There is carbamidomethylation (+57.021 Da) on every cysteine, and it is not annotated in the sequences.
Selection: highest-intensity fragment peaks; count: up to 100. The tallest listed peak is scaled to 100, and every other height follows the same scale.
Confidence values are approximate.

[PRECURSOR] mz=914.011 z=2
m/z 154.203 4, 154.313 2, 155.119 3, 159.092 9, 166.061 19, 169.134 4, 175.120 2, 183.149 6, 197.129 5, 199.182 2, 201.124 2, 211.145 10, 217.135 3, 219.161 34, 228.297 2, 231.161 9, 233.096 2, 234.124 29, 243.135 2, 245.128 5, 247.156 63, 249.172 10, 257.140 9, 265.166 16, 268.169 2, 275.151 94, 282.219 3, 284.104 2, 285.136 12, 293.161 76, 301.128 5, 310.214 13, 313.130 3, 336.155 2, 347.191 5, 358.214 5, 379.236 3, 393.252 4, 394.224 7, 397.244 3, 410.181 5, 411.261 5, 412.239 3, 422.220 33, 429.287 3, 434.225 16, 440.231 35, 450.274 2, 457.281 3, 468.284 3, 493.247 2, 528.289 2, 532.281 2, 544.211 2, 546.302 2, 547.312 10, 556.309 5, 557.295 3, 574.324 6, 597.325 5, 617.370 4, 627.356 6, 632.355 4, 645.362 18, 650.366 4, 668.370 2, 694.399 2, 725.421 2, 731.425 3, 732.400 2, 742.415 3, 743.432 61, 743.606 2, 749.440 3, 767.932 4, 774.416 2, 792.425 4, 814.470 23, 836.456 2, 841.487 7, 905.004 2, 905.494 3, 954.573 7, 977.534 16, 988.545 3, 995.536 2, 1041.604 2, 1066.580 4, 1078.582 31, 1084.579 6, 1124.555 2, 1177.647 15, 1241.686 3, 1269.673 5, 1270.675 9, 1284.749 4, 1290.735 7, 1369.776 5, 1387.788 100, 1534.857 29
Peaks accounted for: {"y3 +AEK": 347.19, "y4 +S": 434.23, "y5 +I": 547.31, "y7 +PV": 743.43, "y8 +A": 814.47, "y9 +Y": 977.53, "y10 +T": 1078.58, "y11 +V": 1177.65, "y12 +L": 1290.74, "y13 +P": 1387.79, "y13 2+": 694.40, "y14 +F": 1534.86, "y14 2+": 767.93, "y15 2+ +H": 836.46, "b2 +(ac)-IH": 293.16, "b3 +F": 440.23, "b5 +PL": 650.37, "b6 +V": 749.44, "b9 +TYA": 1084.58, "y7-H2O": 725.42, "y13-H2O": 1369.78, "b2-H2O": 275.15, "b3-H2O": 422.22, "b5-H2O": 632.36, "b6-H2O": 731.43, "b8-H2O": 995.54, "b9-H2O": 1066.58, "a2": 265.17, "a3": 412.24, "parent-H2O 2+": 905.00, "parent-NH3 2+": 905.49, "PV-CO internal": 169.13, "PL-CO internal": 183.15, "PV internal": 197.13, "VT internal": 201.12, "PL internal": 211.15, "FP-CO internal": 217.14, "FP internal": 245.13, "HF-CO internal": 257.14, "APV internal": 268.17, "HF internal": 285.14, "PLV internal": 310.21, "TYA internal": 336.16, "FPL internal": 358.21, "PVIS internal": 397.24, "PLVT internal": 411.26, "FPLV internal": 457.28, "PVISA internal": 468.28, "PLVTY internal": 574.32, "PVISAE internal": 597.33, "PLVTYA internal": 645.36}
Plausible peptides:
#1 (ac)-IHFPLVTYAPVISAEK [likely]
Neutral mass: 1826.007 Da

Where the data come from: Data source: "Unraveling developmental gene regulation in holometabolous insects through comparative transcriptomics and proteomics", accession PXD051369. This one is from Bombyx mori. Sample details: material: whole animal; time: pupa, day 3 post-pupation; stage: pupa. Peptides were produced with trypsin as the protease. The fragmentation method was HCD, and the measurements were made on Orbitrap Exploris 480.